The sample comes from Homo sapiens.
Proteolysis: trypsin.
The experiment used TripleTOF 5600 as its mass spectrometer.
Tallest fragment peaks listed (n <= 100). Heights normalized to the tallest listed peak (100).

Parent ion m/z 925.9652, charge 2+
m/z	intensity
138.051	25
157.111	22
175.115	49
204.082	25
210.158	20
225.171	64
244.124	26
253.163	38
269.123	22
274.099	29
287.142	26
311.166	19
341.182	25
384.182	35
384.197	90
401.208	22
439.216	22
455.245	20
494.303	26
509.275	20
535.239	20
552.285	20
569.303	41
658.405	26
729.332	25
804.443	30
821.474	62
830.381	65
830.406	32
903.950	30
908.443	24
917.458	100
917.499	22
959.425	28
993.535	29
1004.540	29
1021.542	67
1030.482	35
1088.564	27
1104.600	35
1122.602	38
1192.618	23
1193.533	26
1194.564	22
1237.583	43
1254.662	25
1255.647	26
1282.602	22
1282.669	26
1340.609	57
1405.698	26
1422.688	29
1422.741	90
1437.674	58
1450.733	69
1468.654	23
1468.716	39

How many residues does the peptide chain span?
15 residues.

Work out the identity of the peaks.
y3 +PER 401.208 | y5 +PA 569.303 | y6 +C(cam) 729.332 | y7 +T 830.381 | y8 +E 959.425 | y9 +A 1030.482 | y10 +Y 1193.533 | y11 +F 1340.609 | y12 +Q 1468.654 | b5 658.405 | b6 +Y 821.474 | b8 +AE 1021.542 | b9 +T 1122.602 | b10 +C(cam) 1282.602 | b12 +PA 1450.733 | y3-NH3 384.182 | y5-NH3 552.285 | b2-NH3 253.163 | b4-NH3 494.303 | b6-NH3 804.443 | b8-NH3 1004.540 | b9-H2O 1104.600 | b14-NH3^2+ 830.406 | p-NH3^2+ 917.458

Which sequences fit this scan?
RLLQFYAETC(cam)PAPER, probability 99%

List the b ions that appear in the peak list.
b5, b6, b8, b9, b10 and b12.

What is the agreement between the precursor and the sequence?
Expected m/z 925.9645; deviation +0.7 ppm.

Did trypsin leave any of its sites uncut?
It contains 1, located after R1.